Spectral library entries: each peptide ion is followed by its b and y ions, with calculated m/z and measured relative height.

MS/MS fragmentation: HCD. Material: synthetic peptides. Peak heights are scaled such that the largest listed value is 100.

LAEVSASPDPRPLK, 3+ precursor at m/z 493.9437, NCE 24
648.351 | 100 y12++
534.296 | 78 y10++
305.705 | 73 y5++
610.404 | 65 y5
583.830 | 56 y11++
683.870 | 55 y13++
185.128 | 54 b2
314.171 | 29 b3
411.745 | 24 y7++
455.261 | 23 y8++
822.483 | 18 y7
490.780 | 16 y9++
909.515 | 8 y8
413.239 | 7 b4
1067.584 | 6 y10
870.420 | 3 b9
980.552 | 3 y9
658.341 | 3 b7
147.113 | 3 y1
500.271 | 3 b5
357.250 | 2 y3
571.309 | 2 b6
725.430 | 1 y6
1166.653 | 1 y11

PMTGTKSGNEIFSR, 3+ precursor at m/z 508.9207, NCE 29
648.831 | 100 y12++
714.351 | 44 y13++
598.307 | 19 y11++
409.219 | 18 y3
229.101 | 16 b2
909.442 | 14 y8
175.119 | 12 y1
522.303 | 10 y4
651.346 | 10 y5
822.410 | 8 y7
675.822 | 6 b13++
519.272 | 6 y9++
502.229 | 6 b10++
262.151 | 5 y2
569.796 | 5 y10++
330.148 | 4 b3

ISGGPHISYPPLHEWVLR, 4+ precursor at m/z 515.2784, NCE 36
573.825 | 100 y9++
702.393 | 75 y5
839.452 | 63 y6
573.351 | 58 y4
420.230 | 53 y6++
1049.589 | 43 y8
175.119 | 28 y1
649.008 | 24 y17+++
549.278 | 23 b6
952.536 | 21 y7
525.298 | 18 y8++
1146.642 | 15 y9
1106.563 | 13 b11
201.123 | 13 b2
387.271 | 9 y3
755.414 | 8 y12++
619.997 | 6 y16+++
288.203 | 6 y2
698.872 | 5 y11++
655.356 | 5 y10++
549.632 | 4 y13+++
581.982 | 4 y14+++
1396.737 | 4 y11
600.990 | 3 y15+++
476.772 | 2 y7++
912.457 | 2 b9
823.944 | 1 y13++

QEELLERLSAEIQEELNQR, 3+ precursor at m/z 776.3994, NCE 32
770.404 | 100 b13++
916.448 | 32 y7
788.390 | 32 y6
1035.545 | 28 y17++
914.482 | 23 y15++
659.347 | 22 y5
530.305 | 15 y4
971.024 | 13 y16++
857.940 | 13 y14++
417.220 | 11 y3
258.108 | 10 b2
175.119 | 9 y1
1029.532 | 8 y8
1298.659 | 7 b11
649.833 | 7 b11++
1100.066 | 6 y18++
793.418 | 5 y13++
387.151 | 5 b3
898.463 | 5 b7
458.728 | 4 y7++
500.235 | 3 b4
1011.547 | 3 b8
1098.579 | 3 b9
1229.612 | 3 y10
1411.743 | 3 b12
303.178 | 3 y2
1158.575 | 3 y9
515.270 | 2 y8++
706.375 | 2 b12++

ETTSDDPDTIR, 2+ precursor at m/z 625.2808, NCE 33
601.330 | 100 y5
918.416 | 23 y8
716.357 | 21 y6
831.384 | 21 y7
1019.464 | 16 y9
389.251 | 14 y3
175.119 | 7 y1
231.098 | 6 b2
288.203 | 4 y2
504.278 | 4 y4
301.169 | 3 y5++
358.682 | 1 y6++
510.236 | 1 y9++
1120.512 | 1 y10
332.145 | 1 b3
459.712 | 1 y8++
560.759 | 1 y10++
649.231 | 1 b6

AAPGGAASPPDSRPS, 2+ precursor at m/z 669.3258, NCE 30
598.289 | 100 y13++
755.368 | 43 y7
354.177 | 18 b5
842.400 | 18 y8
446.236 | 13 y4
913.437 | 11 y9
425.214 | 6 b6
583.283 | 5 b8
1098.517 | 5 y12
496.251 | 4 b7
658.315 | 4 y6
378.188 | 3 y7++
1041.496 | 3 y11
633.807 | 3 y14++
984.474 | 3 y10
1195.570 | 2 y13
203.103 | 1 y2
561.263 | 1 y5
143.081 | 1 b2
297.156 | 1 b4
359.204 | 1 y3
240.134 | 1 b3
549.762 | 1 y12++
421.704 | 1 y8++
521.252 | 1 y11++
1135.549 | 1 b13
680.336 | 1 b9
616.805 | 1 b14++
457.222 | 1 y9++
568.278 | 1 b13++

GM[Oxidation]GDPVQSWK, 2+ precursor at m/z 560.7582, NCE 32
744.404 | 100 y6
916.452 | 63 y8
205.064 | 35 b2
420.224 | 22 y3
548.283 | 17 y4
372.706 | 17 y6++
377.113 | 15 b4
147.113 | 10 y1
333.192 | 8 y2
859.431 | 8 y7
262.086 | 8 b3
573.234 | 4 b6
647.351 | 4 y5
701.292 | 2 b7
532.247 | 1 y9++

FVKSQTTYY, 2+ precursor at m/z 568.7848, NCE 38
182.081 | 100 y1
345.145 | 48 y2
247.144 | 27 b2
890.425 | 12 y7
792.425 | 10 b7
691.377 | 10 b6
462.271 | 9 b4
590.330 | 8 b5
375.239 | 5 b3
346.192 | 2 b6++

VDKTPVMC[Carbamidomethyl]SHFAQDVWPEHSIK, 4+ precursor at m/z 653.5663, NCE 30
710.383 | 100 y6
808.863 | 54 b14++
858.398 | 29 b15++
355.695 | 27 y6++
896.462 | 21 y7
444.245 | 16 b4
147.113 | 15 y1
484.288 | 11 y4
448.735 | 10 y7++
751.350 | 8 b13++
723.340 | 8 y18+++
613.330 | 4 y5
343.198 | 4 b3
634.627 | 4 b16+++
986.446 | 4 y16++
799.721 | 4 y20+++
687.321 | 4 b12++
1084.506 | 3 y18++
640.366 | 3 b6
539.578 | 3 b14+++

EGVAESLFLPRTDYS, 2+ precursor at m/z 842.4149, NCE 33
738.342 | 100 y6
998.494 | 70 y8
1198.610 | 50 y10
187.071 | 43 b2
851.426 | 41 y7
286.140 | 35 b3
1111.578 | 26 y9
1327.653 | 25 y11
1398.690 | 23 y12
357.177 | 13 b4
641.289 | 6 y5
486.219 | 4 b5
833.404 | 4 b8
686.336 | 4 b7
573.251 | 3 b6
269.113 | 3 y2
1415.717 | 2 b13
106.050 | 1 y1
946.488 | 1 b9
1497.758 | 1 y13